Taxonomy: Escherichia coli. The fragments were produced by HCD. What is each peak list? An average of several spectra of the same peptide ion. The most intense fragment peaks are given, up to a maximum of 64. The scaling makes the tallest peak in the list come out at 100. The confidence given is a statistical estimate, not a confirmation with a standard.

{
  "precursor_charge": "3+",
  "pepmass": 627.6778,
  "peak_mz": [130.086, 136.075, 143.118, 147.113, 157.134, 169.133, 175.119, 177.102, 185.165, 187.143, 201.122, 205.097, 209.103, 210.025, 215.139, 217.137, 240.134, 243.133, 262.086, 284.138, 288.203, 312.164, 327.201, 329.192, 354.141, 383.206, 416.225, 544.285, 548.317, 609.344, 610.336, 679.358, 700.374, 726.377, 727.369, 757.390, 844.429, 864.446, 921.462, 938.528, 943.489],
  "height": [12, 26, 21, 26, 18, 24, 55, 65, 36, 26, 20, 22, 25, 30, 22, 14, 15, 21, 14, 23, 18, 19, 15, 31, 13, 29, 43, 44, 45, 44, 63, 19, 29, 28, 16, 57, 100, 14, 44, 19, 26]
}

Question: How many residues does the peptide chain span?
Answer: Number of residues: 19.

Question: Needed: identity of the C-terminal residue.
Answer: Arginine (R)

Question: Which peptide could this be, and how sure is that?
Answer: LEQQGAVVLVSGGVQSPGR - 99%

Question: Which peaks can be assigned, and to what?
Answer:
m/z 175.119: y1
m/z 329.192: y3
m/z 416.225: y4
m/z 544.285: y5
m/z 700.374: y7
m/z 757.390: y8
m/z 844.429: y9
m/z 943.489: y10
m/z 243.133: b2
m/z 726.377: b7
m/z 938.528: b9
m/z 312.164: y3-NH3
m/z 215.139: a2
m/z 327.201: int. GAVV
m/z 727.369: b7 13C

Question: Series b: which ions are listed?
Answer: b2, b7 and b9.

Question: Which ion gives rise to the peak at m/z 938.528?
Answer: That peak, m/z 938.528, is b9: the first 9 residues (LEQQGAVVL), charge 1+.